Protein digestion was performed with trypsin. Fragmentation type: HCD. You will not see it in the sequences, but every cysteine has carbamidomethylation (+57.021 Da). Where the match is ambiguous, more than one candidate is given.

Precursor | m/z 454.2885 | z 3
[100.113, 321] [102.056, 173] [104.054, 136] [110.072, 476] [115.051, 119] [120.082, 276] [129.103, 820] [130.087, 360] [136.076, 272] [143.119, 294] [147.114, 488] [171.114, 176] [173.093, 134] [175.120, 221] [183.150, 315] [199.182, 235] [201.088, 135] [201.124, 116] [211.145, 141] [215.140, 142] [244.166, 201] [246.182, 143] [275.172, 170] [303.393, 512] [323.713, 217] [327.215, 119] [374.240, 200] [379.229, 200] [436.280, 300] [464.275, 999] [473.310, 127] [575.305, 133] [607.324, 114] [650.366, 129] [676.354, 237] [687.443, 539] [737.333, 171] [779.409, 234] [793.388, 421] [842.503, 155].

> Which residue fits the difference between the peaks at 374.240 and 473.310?
Difference 99.070, in line with valine (V) (residue mass 99.068).

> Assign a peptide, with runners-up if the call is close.
#1 RLGHPLTIVVGAK, 0.99

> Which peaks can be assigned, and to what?
110.072 (imm. H) | 129.103 (y1-H2O) | 130.087 (y1-NH3) | 147.114 (y1) | 201.124 (y2-NH3) | 275.172 (y3) | 327.215 (b3) | 374.240 (y4) | 379.229 (b7-H2O++) | 436.280 (a4) | 464.275 (b4) | 473.310 (y5) | 687.443 (y7)

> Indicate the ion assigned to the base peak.
The peak at m/z 464.275 comes from b4, that is, the first 4 residues (RLGH), charge 1+.

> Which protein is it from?
Probable proline--tRNA ligase, mitochondrial (ProRS-m, Q86P96), residues 385 to 397.

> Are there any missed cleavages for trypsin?
The count is 1, after R1.